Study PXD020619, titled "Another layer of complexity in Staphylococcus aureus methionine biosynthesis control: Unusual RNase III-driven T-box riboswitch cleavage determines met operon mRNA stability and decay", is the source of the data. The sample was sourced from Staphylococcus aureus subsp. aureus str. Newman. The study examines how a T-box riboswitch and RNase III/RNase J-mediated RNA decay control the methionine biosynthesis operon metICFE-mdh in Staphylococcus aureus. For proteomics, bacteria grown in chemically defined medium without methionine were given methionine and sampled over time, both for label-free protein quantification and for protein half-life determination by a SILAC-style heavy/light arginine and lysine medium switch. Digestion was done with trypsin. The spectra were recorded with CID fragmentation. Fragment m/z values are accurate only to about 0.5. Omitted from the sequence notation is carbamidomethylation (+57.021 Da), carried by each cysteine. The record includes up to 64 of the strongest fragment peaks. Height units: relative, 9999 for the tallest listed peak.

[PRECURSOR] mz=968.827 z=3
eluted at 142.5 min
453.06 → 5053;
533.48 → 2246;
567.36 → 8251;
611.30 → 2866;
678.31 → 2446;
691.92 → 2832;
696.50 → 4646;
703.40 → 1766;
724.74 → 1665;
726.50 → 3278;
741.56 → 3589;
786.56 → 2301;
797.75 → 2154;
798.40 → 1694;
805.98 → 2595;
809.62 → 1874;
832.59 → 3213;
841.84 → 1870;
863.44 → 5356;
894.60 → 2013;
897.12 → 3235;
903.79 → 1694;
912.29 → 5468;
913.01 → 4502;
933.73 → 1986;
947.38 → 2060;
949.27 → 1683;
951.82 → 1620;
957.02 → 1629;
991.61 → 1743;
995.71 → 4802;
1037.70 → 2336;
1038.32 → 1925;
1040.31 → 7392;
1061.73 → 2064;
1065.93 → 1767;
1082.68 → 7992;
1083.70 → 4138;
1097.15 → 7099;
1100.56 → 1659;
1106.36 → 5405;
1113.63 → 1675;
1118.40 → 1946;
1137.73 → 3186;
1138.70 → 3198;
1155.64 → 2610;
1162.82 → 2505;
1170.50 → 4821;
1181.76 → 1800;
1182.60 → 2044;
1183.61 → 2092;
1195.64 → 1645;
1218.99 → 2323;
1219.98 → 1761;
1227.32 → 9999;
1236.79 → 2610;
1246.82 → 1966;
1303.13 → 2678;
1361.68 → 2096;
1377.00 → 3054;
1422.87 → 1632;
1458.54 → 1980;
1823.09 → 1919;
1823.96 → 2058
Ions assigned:
y_5	567.36
y_6	696.50
y_7	809.62
y_8	995.71
y_9	1082.68
y_10	1181.76
b_9	991.61
b_12 2+	691.92
b_13 2+	741.56
b_14 2+	805.98
b_16	1823.09
b_16 2+	912.29
y_20-H2O 2+	1155.64
y_9 M+1	1083.70
b_16 M+1	1823.96
Match: HIVINADDINNYVELVSWLENPNSK[Label:13C(6)15N(2)], very high, 99%
PTMs: a heavy SILAC label on K25
Monoisotopic mass: 2903.4545 Da
Explained intensity: 29%
Bonds covered: 10 of 24
Protein match: DNA polymerase I (polA, A0A0H3K8Y7)
Location: 344-368
Taxon: Staphylococcus aureus